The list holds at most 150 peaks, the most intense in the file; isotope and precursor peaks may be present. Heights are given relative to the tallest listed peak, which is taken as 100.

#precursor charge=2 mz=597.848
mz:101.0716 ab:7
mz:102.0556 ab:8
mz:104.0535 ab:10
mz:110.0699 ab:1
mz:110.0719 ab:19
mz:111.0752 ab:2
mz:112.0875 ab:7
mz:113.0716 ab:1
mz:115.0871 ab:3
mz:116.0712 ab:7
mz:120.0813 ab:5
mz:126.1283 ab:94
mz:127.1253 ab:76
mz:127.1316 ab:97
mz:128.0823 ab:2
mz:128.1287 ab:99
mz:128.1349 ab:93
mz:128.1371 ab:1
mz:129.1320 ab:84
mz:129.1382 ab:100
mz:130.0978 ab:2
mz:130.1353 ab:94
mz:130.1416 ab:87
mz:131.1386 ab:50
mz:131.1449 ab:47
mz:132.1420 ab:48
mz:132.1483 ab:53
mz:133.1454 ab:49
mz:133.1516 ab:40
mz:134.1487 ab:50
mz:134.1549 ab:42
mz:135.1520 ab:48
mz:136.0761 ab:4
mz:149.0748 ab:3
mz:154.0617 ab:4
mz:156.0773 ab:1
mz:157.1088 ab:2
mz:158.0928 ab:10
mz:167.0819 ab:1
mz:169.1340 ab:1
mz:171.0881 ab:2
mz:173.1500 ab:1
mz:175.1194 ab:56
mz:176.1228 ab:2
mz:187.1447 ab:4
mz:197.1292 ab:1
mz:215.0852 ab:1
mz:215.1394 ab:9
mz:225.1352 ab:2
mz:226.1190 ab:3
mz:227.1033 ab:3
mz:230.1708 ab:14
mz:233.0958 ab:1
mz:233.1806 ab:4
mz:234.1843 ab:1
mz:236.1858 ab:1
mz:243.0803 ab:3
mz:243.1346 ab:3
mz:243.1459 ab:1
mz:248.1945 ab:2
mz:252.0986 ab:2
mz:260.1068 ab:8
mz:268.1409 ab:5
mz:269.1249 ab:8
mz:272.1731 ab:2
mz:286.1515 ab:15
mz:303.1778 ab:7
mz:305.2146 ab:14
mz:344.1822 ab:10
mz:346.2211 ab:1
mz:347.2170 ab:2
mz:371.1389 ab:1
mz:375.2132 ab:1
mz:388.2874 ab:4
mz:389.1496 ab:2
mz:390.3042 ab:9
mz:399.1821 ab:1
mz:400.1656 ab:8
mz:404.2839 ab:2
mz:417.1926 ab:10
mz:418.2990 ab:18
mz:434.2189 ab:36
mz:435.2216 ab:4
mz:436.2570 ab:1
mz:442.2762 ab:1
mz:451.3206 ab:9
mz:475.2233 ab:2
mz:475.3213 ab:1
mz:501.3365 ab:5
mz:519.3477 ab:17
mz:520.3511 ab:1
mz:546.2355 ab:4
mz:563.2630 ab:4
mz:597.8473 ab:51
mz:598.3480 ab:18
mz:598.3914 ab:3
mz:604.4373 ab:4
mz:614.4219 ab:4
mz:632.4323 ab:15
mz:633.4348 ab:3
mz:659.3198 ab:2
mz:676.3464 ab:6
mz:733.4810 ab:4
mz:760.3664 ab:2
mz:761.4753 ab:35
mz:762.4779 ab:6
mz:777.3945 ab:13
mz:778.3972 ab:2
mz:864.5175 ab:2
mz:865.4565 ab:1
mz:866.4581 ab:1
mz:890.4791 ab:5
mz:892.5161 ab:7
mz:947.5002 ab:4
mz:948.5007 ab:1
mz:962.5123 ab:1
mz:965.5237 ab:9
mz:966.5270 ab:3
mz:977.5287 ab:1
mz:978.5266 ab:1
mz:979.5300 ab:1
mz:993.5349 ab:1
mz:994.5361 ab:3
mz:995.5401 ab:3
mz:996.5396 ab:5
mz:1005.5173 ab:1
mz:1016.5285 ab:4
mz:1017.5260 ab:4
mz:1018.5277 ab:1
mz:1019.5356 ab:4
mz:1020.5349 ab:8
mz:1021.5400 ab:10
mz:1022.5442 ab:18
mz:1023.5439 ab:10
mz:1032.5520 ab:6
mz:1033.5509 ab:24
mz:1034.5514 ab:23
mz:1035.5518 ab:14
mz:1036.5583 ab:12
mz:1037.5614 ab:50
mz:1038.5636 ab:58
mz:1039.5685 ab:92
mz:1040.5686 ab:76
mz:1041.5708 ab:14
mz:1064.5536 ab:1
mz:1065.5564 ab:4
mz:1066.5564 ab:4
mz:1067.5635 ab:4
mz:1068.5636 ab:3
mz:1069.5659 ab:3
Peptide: (tmtpro)-LTLEMQR (99%)
Theoretical neutral mass: 1193.6763 Da | Share of listed intensity explained: 72% | Backbone bonds with an ion: 6 of 6 | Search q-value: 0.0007 | From protein: Proline dehydrogenase 1, mitochondrial (Prodh, Q9WU79) | Protein's organism: Mus musculus | Order taken from the database: none
Assignments:
129.1382 → reporter ion
128.1287 → reporter ion
127.1316 → reporter ion
126.1283 → reporter ion
130.1353 → reporter ion
128.1349 → reporter ion
130.1416 → reporter ion
129.1320 → reporter ion
127.1253 → reporter ion
175.1194 → y1
132.1483 → reporter ion
597.8473 → p++
134.1487 → reporter ion
131.1386 → reporter ion
133.1454 → reporter ion
132.1420 → reporter ion
135.1520 → reporter ion
131.1449 → reporter ion
134.1549 → reporter ion
133.1516 → reporter ion
434.2189 → y3
761.4753 → b4
418.2990 → b1
598.3480 → p++ isotope
519.3477 → b2
286.1515 → y2-NH3
632.4323 → b3
305.2146 → tag ion
777.3945 → y6
104.0535 → imm. M
344.1822 → internal TLE
417.1926 → y3-NH3
158.0928 → y1-NH3
390.3042 → a1
102.0556 → imm. E
101.0716 → imm. Q
112.0875 → imm. R-NH3
303.1778 → y2
892.5161 → b5
676.3464 → y5
762.4779 → b4 isotope
501.3365 → b2-H2O
563.2630 → y4
614.4219 → b3-H2O
604.4373 → a3
733.4810 → a4
546.2355 → y4-NH3
435.2216 → y3 isotope
633.4348 → b3 isotope
176.1228 → y1 isotope
475.2233 → internal TLEM
389.1496 → internal EMQ
778.3972 → y6 isotope
864.5175 → a5
157.1088 → y1-H2O
659.3198 → y5-NH3
760.3664 → y6-NH3
371.1389 → internal EMQ-H2O
128.1371 → reporter ion
520.3511 → b2 isotope

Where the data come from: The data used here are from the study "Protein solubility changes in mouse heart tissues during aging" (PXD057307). In terms of species, the sample is from Mus musculus. For digestion, trypsin was used. The fragmentation method was HCD, and the measurements were made on Q Exactive HF.